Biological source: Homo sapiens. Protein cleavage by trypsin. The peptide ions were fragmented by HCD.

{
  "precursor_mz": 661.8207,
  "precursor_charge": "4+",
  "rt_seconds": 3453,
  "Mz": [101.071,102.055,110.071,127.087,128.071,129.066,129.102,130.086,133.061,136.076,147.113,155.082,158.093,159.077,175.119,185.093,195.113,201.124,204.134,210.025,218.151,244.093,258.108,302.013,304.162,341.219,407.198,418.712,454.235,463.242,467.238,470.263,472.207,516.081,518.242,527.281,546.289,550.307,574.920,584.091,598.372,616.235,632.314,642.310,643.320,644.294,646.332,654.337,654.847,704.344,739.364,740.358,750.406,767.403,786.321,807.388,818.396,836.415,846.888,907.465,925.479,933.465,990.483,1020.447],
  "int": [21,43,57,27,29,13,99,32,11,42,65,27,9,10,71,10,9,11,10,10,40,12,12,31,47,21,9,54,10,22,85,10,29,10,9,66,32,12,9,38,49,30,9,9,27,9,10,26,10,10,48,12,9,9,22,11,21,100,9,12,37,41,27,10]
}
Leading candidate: KHVTTAEGTPGTTDQEGPPPDGPPEK isolated at M+1 (confidence 0.90)
Chemical formula: C112H175N31O43 | Calculated mass: 2642.2460 Da | Share of listed intensity explained: 61% | Bond coverage: 10 of 25 | Neutral mass: 2643.254 Da (M+1 peak) | Order not fixed by the main ion series: K1-E7, G8-T9, P10-E16, P23-E25
Annotated peaks:
147.113 → y1+
470.263 → y4+
527.281 → y5+
642.310 → y6+
739.364 → y7+
836.415 → y8+
418.712 → y8++
933.465 → y9+
467.238 → y9++
990.483 → y10+
767.403 → b7+
925.479 → b9+
463.242 → b9++
129.102 → y1-H2O+
130.086 → y1-NH3+
818.396 → y8-H2O+
550.307 → b5-NH3+
807.388 → b8-NH3+
907.465 → b9-H2O+
454.235 → b9-H2O++
632.314 → b13-H2O++
846.888 → b17-H2O++
127.087 → int(PG-CO)
155.082 → int(PG)
159.077 → int(GT)
195.113 → int(PP)
201.124 → int(VT)
244.093 → int(DQ)
258.108 → int(QE)
472.207 → int(PGTTD)
101.071 → immonium Q
102.055 → immonium E
110.071 → immonium H